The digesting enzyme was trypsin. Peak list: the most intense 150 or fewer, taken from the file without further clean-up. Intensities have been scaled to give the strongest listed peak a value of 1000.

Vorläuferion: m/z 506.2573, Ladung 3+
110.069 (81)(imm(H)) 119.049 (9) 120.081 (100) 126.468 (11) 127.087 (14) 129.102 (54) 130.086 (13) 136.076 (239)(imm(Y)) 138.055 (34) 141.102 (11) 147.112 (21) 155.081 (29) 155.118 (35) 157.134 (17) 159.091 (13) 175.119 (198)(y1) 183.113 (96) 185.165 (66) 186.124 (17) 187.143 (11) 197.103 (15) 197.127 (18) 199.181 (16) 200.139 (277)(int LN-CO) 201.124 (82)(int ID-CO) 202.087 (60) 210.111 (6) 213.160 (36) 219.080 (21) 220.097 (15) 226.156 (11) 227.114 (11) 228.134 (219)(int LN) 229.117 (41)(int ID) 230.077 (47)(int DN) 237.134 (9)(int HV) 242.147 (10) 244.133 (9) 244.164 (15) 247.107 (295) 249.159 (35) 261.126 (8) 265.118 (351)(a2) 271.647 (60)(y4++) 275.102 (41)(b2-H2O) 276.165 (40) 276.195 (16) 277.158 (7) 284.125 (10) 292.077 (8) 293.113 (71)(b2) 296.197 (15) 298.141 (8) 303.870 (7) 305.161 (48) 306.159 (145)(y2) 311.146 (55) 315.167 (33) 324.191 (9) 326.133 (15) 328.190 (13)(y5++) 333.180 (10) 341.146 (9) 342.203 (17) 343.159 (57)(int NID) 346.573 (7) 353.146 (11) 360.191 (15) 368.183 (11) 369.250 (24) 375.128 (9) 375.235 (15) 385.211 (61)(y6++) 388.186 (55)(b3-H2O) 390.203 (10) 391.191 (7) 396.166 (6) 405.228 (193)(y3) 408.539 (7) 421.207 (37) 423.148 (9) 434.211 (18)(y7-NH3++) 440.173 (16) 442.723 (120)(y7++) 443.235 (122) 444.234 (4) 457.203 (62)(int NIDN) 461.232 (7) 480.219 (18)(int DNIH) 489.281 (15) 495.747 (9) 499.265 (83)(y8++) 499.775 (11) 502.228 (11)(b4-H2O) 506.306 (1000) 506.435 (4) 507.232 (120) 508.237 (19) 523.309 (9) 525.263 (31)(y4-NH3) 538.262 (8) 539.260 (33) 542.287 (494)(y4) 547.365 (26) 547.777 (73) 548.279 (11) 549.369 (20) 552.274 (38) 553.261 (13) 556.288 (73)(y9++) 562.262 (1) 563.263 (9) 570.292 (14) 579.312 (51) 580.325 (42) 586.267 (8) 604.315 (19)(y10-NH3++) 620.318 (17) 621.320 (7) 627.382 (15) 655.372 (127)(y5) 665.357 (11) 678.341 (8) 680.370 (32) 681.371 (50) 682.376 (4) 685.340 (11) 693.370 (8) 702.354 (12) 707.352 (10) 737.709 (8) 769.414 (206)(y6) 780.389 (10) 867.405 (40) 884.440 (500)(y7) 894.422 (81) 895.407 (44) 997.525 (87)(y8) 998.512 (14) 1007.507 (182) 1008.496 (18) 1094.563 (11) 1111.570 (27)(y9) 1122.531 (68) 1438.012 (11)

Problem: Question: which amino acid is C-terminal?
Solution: R, that is, arginine.

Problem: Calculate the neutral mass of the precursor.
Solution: 1515.750 Da, where the mass equals 3 times (m/z − 1.00728).

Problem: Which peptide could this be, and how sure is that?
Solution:
1. EYLNIDNIHVMR (0.99)

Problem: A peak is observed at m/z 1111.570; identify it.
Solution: m/z 1111.570 = y9; the last 9 residues (NIDNIHVMR), charge 1+.

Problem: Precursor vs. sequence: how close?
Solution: The expected m/z is 506.2574, making the error -0.2 ppm.

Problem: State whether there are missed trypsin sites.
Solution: Zero.

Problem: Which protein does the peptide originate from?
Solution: Myotubularin phosphatase domain-containing protein (SMACR_01920, A0A8S8ZGL7), residues 349 to 360.